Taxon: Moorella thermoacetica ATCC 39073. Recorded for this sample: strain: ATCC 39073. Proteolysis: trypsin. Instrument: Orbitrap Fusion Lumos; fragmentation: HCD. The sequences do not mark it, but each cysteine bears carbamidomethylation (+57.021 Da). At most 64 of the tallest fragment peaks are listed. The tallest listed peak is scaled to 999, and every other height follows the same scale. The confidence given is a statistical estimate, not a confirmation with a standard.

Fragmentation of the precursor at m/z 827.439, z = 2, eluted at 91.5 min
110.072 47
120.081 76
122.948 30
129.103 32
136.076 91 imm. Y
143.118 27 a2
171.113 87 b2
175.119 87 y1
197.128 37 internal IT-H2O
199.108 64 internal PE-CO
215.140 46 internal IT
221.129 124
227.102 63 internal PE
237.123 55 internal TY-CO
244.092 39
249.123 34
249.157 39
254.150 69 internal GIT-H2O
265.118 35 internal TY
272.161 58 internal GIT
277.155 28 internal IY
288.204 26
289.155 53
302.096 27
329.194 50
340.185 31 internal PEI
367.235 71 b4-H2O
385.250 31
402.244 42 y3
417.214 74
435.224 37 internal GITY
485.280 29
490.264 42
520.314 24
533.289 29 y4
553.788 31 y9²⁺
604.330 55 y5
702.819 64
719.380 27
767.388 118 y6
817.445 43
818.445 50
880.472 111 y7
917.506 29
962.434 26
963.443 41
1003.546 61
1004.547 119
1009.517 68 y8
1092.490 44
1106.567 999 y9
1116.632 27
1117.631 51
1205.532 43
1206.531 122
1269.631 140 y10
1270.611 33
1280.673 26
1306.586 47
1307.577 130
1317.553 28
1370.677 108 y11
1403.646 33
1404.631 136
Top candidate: LGITYPEIYAMQVR 0.99
Modified residues: none
Calculated monoisotopic mass: 1652.8596 Da
Matched intensity: 57%
Apparently also in the isolation window: FSDGEISVVIDESVR/2 at m/z 826.41, with 490.264 -> y4, 817.445 -> y7, 1003.546 -> y9, 1116.632 -> y10